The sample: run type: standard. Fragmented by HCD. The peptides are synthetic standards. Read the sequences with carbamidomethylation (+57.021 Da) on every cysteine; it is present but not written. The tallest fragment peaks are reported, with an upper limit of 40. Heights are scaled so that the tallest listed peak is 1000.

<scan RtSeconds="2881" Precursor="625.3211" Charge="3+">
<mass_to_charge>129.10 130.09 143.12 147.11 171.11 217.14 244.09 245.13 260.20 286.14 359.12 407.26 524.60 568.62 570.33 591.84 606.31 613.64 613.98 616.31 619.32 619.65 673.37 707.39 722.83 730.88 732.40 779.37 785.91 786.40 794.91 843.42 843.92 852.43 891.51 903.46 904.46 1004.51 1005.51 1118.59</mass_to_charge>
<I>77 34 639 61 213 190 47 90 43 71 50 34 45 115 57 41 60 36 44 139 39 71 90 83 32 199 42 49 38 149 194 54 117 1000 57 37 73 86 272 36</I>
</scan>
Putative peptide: GLDQDYYKALHYFLK
How sure: 0.99
Modifications: none; Calculated mass: 1872.9410 Da; Explained intensity: 76%; Measured neutral mass: 1872.941 Da
Fragment matches: 147.11 (y1 +K); 260.20 (y2 +L); 407.26 (y3 +F); 570.33 (y4 +Y); 707.39 (y5 +H); 891.51 (y7 +AL); 591.84 (y9 2+ +YK); 673.37 (y10 2+ +Y); 730.88 (y11 2+ +D); 794.91 (y12 2+ +Q); 852.43 (y13 2+ +D); 568.62 (y13 3+); 606.31 (y14 3+ +L); 171.11 (b2 +GL); 286.14 (b3 +D); 129.10 (y1-H2O); 130.09 (y1-NH3); 785.91 (y12-H2O 2+); 786.40 (y12-NH3 2+); 843.42 (y13-H2O 2+); 843.92 (y13-NH3 2+); 143.12 (a2); 619.32 (prec-H2O 3+); 619.65 (prec-NH3 3+); 244.09 (internal DQ); 359.12 (internal DQD)